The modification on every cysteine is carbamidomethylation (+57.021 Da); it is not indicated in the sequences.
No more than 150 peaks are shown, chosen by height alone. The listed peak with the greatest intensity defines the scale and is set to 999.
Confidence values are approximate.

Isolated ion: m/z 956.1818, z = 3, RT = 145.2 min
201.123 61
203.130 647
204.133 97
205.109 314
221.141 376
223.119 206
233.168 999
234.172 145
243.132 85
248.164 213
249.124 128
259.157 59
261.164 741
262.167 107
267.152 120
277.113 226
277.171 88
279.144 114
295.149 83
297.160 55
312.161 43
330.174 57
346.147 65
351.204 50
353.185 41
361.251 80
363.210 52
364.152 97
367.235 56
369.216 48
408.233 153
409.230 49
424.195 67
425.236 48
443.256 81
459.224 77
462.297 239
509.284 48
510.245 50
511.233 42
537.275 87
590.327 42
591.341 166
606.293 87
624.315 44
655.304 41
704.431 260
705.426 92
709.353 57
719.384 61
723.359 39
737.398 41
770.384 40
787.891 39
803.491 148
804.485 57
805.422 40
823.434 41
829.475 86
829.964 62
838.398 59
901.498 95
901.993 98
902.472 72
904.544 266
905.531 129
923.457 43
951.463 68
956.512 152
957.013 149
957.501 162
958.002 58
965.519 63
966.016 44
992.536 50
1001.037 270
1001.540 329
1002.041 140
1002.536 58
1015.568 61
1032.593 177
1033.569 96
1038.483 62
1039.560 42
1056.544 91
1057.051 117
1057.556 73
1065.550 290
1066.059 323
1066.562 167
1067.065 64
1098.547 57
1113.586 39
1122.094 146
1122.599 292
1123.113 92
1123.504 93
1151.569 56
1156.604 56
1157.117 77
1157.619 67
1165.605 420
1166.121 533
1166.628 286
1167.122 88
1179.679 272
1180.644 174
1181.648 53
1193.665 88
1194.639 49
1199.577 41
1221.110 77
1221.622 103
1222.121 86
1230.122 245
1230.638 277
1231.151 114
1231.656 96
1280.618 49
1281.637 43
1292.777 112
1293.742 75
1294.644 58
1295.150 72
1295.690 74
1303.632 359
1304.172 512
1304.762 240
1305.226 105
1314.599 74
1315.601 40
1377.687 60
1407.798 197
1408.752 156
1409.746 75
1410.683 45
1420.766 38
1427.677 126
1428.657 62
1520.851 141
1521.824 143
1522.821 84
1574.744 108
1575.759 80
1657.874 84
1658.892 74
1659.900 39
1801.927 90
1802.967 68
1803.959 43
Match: LFFESLEAQGSHLDIFQTVLETITK - very high, 99%
Theoretical neutral mass: 2865.4800 Da
Precursor mass error: +15.2 ppm
Intensity explained: 49%
Cleavages seen: 21 of 24
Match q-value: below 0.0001
Source protein: Endoplasmic reticulum aminopeptidase 2 (ERAP2, Q6P179)
Location: 916-940
Neutral mass: 2865.524 Da
Order not shown by the fragments: L1-F2, G10-S11, T24-K25
Fragment assignments: 233.168 (a2), 234.172 (a2 iso1), 248.164 (y2), 261.164 (b2), 262.167 (b2 iso1), 267.152 (internal-FF-CO), 295.149 (internal-FF), 361.251 (y3), 364.152 (internal-FES), 408.233 (b3), 443.256 (internal-TVLE), 462.297 (y4), 509.284 (a4), 537.275 (b4), 590.327 (y10++), 591.341 (y5), 606.293 (b5-H2O), 624.315 (b5), 704.431 (y6), 719.384 (b6-H2O), 737.398 (b6), 787.891 (b14++), 803.491 (y7), 829.475 (y14++), 901.498 (y16++), 901.993 (y16++ iso1), 904.544 (y8), 965.519 (y17++), 966.016 (y17++ iso1), 992.536 (y18-NH3++), 1001.037 (y18++), 1001.540 (y18++ iso1), 1002.041 (y18++ iso2), 1002.536 (y18++ iso3), 1015.568 (y9-NH3), 1032.593 (y9), 1056.544 (y19-H2O++), 1057.051 (y19-H2O++ iso1), 1057.556 (y19-H2O++ iso2), 1065.550 (y19++), 1066.059 (y19++ iso1), 1066.562 (y19++ iso2), 1067.065 (y19++ iso3), 1113.586 (y20-NH3++), 1122.094 (y20++), 1122.599 (y20++ iso1), 1156.604 (y21-H2O++), 1165.605 (y21++), 1179.679 (y10), 1221.110 (y22-H2O++), 1221.622 (y22-H2O++ iso1), 1222.121 (y22-H2O++ iso2), 1230.122 (y22++), 1292.777 (y11), 1294.644 (y23-H2O++), 1295.150 (y23-H2O++ iso1), 1407.798 (y12), 1520.851 (y13), 1574.744 (b14), 1575.759 (b14 iso1)

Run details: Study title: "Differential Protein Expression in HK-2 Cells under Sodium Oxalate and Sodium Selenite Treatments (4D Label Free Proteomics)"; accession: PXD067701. The biological source of the sample is Homo sapiens. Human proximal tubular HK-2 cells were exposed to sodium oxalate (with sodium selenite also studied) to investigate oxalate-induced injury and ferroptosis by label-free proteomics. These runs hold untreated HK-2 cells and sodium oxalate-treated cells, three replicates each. The sample: strain: HK-2; material: cells; treatment: sodium oxalate. The peptides result from digestion with trypsin. Which instrument and fragmentation? Q Exactive and HCD.